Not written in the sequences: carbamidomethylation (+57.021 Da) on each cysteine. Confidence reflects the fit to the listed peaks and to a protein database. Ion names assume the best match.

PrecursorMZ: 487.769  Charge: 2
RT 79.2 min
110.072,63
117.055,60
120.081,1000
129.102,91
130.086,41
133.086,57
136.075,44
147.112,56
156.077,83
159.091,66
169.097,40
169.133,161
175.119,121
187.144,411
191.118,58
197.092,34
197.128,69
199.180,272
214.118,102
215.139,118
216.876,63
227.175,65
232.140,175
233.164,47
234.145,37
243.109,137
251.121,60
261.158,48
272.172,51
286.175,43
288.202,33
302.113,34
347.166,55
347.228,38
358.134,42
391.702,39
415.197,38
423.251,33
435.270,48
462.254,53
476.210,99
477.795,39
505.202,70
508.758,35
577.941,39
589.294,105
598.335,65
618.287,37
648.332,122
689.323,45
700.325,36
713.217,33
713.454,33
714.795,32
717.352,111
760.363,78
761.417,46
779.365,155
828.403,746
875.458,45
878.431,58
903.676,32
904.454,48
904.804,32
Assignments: y1 147.112 | y2 234.145 | y3 347.228 | y4 462.254 | y5 648.332 | y6 761.417 | y7 875.458 | b2 214.118 | y1-H2O 129.102 | y1-NH3 130.086 | b2-NH3 197.092 | immonium W 159.091
Ranking: {"VNIWDLSK": 0.90}
Modified residues: none | Formula: C45H71N11O13 | Monoisotopic mass: 973.5233 Da | Share of listed intensity explained: 12% | Bond coverage: 7 of 7 | From protein: Nucleosome remodeling subunit caf1 nurf55 msi1 (A0A0F7SRT9) | Species: Phaffia rhodozyma | Measured neutral mass: 973.523 Da

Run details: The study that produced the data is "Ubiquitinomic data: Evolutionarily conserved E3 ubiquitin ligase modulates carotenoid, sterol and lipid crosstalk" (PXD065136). The sample under study is from Phaffia rhodozyma. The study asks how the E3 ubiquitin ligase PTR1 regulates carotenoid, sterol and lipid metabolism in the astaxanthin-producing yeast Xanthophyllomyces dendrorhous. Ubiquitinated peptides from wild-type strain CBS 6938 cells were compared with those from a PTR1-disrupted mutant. Recorded for this sample: strain: CBS 6938; material: cells; time: 12 h culture; extract: K-ε-GG ubiquitin remnant peptide enrichment. Cleaved with trypsin. Instrument and fragmentation method: Q Exactive HF-X, HCD.